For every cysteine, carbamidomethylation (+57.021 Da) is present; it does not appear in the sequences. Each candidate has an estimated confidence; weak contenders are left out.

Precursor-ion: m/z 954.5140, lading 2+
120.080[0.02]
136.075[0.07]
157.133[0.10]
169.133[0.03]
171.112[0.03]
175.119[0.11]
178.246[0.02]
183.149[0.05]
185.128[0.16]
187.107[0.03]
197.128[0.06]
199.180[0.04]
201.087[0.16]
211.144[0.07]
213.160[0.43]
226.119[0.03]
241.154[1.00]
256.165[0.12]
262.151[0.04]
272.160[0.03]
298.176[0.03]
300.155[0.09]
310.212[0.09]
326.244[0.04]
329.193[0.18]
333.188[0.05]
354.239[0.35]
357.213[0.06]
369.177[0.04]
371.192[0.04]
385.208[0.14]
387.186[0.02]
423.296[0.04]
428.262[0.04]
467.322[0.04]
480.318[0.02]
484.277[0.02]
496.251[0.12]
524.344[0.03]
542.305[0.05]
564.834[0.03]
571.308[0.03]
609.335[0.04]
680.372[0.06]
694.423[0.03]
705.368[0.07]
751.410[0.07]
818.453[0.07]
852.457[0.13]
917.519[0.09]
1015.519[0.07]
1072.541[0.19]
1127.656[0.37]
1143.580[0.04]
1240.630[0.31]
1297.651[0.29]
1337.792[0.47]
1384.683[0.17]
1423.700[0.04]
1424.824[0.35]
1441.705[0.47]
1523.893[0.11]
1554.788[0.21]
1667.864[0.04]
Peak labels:
mz,ion
136.075,immonium Y
157.133,internal AI-28
171.112,internal IG
175.119,y1
185.128,internal AI
213.160,a2
226.119,internal GPA
241.154,b2
256.165,internal AAI
262.151,y2
326.244,a3
333.188,y3
354.239,b3
357.213,internal TAAI
467.322,b4
496.251,y4
524.344,b5
609.335,y5
680.372,y6
751.410,y7
852.457,y8
1015.519,y9
1072.541,y10
1143.580,y11
1240.630,y12
1297.651,y13
1384.683,y14
1423.700,y15-18
1441.705,y15
1554.788,y16
1667.864,y17
Match: (+26.02)-TLIIGSGPAGYTAAIYASR - 80%

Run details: Material from Prevotella intermedia ATCC 25611 = DSM 20706 was analysed. The sample: strain: ATCC 25611; medium: brain-heart infusion and tryptic soy broth with hemin, vitamin K and cysteine; time: 24 h growth. Proteins were digested with trypsin. Spectra from Orbitrap Fusion Lumos.